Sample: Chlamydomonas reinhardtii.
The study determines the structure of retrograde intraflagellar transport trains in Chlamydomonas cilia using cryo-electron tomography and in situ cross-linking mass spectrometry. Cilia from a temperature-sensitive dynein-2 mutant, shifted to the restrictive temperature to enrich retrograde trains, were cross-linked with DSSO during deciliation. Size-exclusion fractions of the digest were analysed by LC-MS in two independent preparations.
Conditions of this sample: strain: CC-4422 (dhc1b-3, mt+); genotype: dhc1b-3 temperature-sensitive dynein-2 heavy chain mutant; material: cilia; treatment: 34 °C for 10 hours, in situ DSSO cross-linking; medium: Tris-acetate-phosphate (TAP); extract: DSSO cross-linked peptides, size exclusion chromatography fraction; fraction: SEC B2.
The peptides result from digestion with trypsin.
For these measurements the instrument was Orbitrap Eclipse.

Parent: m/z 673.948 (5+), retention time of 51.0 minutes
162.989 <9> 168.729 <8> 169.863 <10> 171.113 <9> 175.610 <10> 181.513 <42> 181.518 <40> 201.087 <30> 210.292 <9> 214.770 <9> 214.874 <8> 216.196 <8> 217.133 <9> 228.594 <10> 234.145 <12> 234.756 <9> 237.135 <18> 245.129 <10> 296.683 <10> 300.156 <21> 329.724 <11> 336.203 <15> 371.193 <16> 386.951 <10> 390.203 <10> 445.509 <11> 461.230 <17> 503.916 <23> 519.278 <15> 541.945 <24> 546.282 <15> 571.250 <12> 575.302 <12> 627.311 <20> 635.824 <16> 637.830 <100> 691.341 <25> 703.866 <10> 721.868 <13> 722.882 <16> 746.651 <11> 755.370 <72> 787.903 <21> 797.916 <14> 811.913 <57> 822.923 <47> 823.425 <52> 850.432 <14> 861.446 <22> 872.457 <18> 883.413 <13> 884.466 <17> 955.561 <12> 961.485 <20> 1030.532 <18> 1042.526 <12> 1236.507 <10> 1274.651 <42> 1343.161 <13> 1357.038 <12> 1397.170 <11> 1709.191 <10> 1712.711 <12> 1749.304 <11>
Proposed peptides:
1. VHVEDGKPVEYQQLVAEVAPFFGGHIIGDSK, 90%
Formula: C154H233N39O46
Calculated mass: 3364.7092 Da
Matched intensity: 58%
Backbone bonds with an ion: 12 of 30
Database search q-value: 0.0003
Order not fixed by the main ion series: V1-H2, E4-Y11, A16-E17, V18-A19, P20-F21, F22-I26, I27-D29, S30-K31
Ion assignments:
y2	234.145
y5	519.278
y10	1030.532
y12	1274.651
y12(2+)	637.830
y14(2+)	722.882
y16(2+)	822.923
y17(2+)	872.457
b2	237.135
b3	336.203
b11(2+)	627.311
b12(2+)	691.341
b12(3+)	461.230
b13(2+)	755.370
b13(3+)	503.916
b14(2+)	811.913
b15(2+)	861.446
b17(2+)	961.485
int VA	171.113
int AE	201.087
int PF-CO	217.133
int PF	245.129
int VAE	300.156
int AEVA	371.193
y16(2+) 13C	823.425